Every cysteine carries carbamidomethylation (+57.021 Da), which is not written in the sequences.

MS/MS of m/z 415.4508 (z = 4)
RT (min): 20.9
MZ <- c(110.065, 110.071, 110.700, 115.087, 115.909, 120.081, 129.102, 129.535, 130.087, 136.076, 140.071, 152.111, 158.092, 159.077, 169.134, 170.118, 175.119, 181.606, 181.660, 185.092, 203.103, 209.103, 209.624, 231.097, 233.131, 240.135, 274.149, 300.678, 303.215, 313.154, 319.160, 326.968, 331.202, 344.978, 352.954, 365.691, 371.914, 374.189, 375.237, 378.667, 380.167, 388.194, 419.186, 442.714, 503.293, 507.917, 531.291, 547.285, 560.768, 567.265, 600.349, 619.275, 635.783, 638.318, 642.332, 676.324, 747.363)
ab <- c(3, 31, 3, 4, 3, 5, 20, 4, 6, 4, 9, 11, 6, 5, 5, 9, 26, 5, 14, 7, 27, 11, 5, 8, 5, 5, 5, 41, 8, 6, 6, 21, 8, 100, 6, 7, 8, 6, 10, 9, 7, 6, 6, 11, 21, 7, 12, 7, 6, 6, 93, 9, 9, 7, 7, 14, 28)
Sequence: M(+15.99)IKDAEAHAEEDRK
Confidence: very high, 99%
Modifications: oxidation on M1
Elemental formula: C67H111N21O26S
Precursor mass error: +0.7 ppm
Intensity explained: 24%
Residues whose order the peaks leave open: M1-K3, D4-E6, R13-K14
Annotation: 110.071 = imm. H | 129.102 = y1-18 | 130.087 = y1-17 | 152.111 = y2^2 | 209.624 = y3^2 | 233.131 = a2 | 274.149 = y4^2 | 303.215 = y2 | 319.160 = y8^3 | 374.189 = y6^2 | 442.714 = y7^2 | 547.285 = y4 | 635.783 = y11^2 | 676.324 = y5 | 747.363 = y6

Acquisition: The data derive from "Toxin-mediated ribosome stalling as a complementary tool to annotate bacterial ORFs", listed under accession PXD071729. Sample species: Mycobacterium tuberculosis H37Rv. Digest: trypsin. Instrument used: Orbitrap Eclipse.